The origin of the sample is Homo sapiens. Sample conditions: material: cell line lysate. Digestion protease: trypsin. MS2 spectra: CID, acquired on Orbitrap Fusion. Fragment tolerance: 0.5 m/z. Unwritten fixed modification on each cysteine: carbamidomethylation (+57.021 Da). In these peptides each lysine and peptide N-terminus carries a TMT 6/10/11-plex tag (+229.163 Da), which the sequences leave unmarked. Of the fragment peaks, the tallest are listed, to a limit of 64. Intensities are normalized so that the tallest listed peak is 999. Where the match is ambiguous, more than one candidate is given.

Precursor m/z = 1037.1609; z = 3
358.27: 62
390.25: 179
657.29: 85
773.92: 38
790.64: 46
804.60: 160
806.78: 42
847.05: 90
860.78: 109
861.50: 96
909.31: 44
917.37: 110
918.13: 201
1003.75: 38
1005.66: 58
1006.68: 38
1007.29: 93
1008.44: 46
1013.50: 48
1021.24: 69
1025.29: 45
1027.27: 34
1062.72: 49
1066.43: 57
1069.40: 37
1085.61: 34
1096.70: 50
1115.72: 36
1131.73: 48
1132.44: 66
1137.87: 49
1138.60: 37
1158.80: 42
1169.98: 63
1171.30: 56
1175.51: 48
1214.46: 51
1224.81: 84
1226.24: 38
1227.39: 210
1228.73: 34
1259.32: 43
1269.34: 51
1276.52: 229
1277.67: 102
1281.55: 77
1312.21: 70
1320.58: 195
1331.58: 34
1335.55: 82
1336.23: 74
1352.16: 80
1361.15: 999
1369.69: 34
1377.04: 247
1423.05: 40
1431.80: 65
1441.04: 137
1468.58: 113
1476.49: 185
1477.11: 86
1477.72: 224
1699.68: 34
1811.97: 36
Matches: no peptide assigned